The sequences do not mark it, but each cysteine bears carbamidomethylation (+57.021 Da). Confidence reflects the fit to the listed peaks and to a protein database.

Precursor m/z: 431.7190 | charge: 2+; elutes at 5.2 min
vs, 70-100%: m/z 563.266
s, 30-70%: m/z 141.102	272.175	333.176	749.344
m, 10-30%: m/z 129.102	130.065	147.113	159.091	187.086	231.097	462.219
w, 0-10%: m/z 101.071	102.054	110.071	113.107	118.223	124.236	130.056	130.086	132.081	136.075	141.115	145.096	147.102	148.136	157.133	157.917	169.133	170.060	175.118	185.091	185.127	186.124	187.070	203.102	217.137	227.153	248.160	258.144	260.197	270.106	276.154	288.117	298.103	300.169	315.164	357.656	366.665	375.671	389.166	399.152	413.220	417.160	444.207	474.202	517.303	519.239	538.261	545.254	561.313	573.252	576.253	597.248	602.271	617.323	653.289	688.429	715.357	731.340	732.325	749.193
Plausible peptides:
1) LWTEGEK (confident, 99%)
Modifications: none; Intensity explained: 63%; Backbone bonds with an ion: 6 of 6; Measured neutral mass: 861.423 Da
Interpreted peaks: 102.054 (Imm-E), 129.102 (y1-H2O), 130.086 (y1-NH3), 147.113 (y1), 159.091 (Imm-W), 187.070 (internal EG), 203.102 (internal TE-CO), 231.097 (internal TE), 258.144 (y2-H2O), 270.106 (internal TEG-H2O), 272.175 (a2), 276.154 (y2), 288.117 (internal TEG), 300.169 (b2), 315.164 (y3-H2O), 333.176 (y3), 366.665 (y6-NH3++), 417.160 (internal TEGE), 444.207 (y4-H2O), 462.219 (y4), 545.254 (y5-H2O), 563.266 (y5), 731.340 (y6-H2O), 749.344 (y6)

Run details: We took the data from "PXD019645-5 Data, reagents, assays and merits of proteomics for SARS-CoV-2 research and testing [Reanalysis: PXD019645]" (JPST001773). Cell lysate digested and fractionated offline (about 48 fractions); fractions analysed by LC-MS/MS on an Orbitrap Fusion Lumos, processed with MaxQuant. Enzymatic digestion was performed using trypsin. Instrument for these spectra: Orbitrap Fusion Lumos.